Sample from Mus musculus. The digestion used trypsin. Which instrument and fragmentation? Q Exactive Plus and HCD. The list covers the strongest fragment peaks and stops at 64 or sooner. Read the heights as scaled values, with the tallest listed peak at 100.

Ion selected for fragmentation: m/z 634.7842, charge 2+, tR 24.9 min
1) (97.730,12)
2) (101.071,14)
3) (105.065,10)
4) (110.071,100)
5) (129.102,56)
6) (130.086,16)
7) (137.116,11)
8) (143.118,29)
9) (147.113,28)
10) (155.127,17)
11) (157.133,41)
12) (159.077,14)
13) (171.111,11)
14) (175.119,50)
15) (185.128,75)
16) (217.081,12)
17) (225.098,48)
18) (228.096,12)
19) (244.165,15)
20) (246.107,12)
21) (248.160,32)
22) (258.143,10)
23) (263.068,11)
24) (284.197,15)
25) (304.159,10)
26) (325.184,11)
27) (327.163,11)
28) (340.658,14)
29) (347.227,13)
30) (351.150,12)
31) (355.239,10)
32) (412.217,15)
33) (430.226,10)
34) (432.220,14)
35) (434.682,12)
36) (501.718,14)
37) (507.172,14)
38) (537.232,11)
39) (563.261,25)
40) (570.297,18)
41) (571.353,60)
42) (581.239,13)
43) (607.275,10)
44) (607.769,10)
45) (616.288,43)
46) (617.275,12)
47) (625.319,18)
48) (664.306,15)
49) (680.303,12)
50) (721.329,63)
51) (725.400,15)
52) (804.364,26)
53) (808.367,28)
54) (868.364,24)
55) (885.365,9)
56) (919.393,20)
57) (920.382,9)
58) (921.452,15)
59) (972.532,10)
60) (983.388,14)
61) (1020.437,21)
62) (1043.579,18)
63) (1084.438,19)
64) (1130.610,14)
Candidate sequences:
  LATDM[Oxidation]GTMQER - very high, 99%
Formula: C49H85N15O20S2
Explained intensity: 33%
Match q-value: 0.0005
Source protein: ATP synthase F(1) complex catalytic subunit beta, mitochondrial (Atp5f1b, P56480)
Observed mass: 1267.554 Da
Residues the ladder does not order: L1-A2
Fragment ions:
175.119  y1
304.159  y2
432.220  y3
563.261  y4
664.306  y5
721.329  y6
868.364  y7
434.682  y7++
983.388  y8
1084.438  y9
185.128  b2
804.364  y7-CH4SO
919.393  y8-CH4SO
1020.437  y9-CH4SO
157.133  a2
101.071  imm. Q